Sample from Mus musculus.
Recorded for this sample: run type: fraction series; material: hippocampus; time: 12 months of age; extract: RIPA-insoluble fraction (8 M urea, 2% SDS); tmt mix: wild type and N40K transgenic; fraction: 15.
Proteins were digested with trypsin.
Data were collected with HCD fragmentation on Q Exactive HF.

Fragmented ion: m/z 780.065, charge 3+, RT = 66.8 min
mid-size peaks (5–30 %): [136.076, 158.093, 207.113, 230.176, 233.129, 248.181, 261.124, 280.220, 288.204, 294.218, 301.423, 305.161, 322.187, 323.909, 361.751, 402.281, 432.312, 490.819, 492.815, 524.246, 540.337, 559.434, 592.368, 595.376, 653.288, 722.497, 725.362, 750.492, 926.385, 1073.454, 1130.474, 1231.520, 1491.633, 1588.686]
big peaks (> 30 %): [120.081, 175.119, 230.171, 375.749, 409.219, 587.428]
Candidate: [TMT6plex]-K[TMT6plex]YPPYTGFGSEEDSFR - 0.99
Modified residues: a TMT 6/10/11-plex tag on the N-terminus and a TMT 6/10/11-plex tag on K1
Explained intensity: 73%
Bond coverage: 12 of 15
Protein match: EF-hand domain-containing family member C2 (Efhc2, Q9D485)
Measured neutral mass: 2337.173 Da
Ion assignments: {"120.081": "imm. F", "136.076": "imm. Y", "158.093": "y1-NH3", "175.119": "y1", "230.171": "cleaved tag", "233.129": "int YP-CO", "261.124": "int YP", "294.218": "b1^2", "305.161": "y2-NH3", "322.187": "y2", "375.749": "b2^2", "409.219": "y3", "524.246": "y4", "559.434": "a1", "587.428": "b1", "653.288": "y5", "722.497": "a2", "750.492": "b2", "926.385": "y8", "1073.454": "y9", "1130.474": "y10", "1231.520": "y11", "1491.633": "y13", "1588.686": "y14"}